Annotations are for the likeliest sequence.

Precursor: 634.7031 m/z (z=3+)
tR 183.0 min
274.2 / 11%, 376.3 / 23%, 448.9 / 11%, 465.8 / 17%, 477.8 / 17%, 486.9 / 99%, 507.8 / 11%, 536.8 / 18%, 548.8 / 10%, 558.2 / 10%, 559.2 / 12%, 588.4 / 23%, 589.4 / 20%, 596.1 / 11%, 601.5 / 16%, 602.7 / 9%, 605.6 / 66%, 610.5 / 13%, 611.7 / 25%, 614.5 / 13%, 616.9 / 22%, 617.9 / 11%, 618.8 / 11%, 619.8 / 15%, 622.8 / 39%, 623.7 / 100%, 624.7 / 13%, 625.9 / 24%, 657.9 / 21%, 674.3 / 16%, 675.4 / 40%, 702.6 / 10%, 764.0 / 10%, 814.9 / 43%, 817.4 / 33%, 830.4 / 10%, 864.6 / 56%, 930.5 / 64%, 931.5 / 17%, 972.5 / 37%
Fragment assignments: {"y(2) +VR": 274.2, "y(5) +SQV": 588.4, "y(6) +S": 675.4, "y(9) +PSI": 972.5, "y(9)++": 486.9, "b(5)": 817.4, "b(6) +L": 930.5, "b(8)++ +PS": 558.2, "b(9)++ +I": 614.5, "b(13)++": 814.9, "b(14)++ +V": 864.6, "y(9)-H2O++": 477.8, "b(8)-H2O++": 548.8, "b(9)-H2O++": 605.6, "b(6) iso1": 931.5}
First choice: [TMT6plex]-M[Oxidation]VLLDLPSISSQVVR
Assignment confidence: firm
Modified residues: a TMT 6/10/11-plex tag on the N-terminus and oxidation on M1
Chemical formula: C81[13C]4H149N20[15N]O25S
Mass error: +0.8 ppm
Share of listed intensity explained: 52%
Neutral mass: 1901.087 Da
Stretches of unproven order: M1-D5, P7-S8, S11-V13

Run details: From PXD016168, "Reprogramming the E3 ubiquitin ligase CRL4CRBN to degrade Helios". Species sampled: Homo sapiens. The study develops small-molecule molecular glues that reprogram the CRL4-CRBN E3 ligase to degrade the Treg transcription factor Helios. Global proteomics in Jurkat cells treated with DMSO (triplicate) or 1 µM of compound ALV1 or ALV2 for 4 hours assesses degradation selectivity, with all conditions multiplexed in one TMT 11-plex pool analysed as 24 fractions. Experimental condition: run type: fraction series; strain: Jurkat; material: cells; health: T-cell acute lymphoblastic leukemia cell line; time: 4 hours; tmt channels: vehicle (DMSO) x3, ALV1 1 µM, ALV2 1 µM; fraction: 2. The peptides come from proteins digested with trypsin. Measured on Orbitrap Fusion Lumos (CID). Fragment m/z values are accurate only to about 0.5.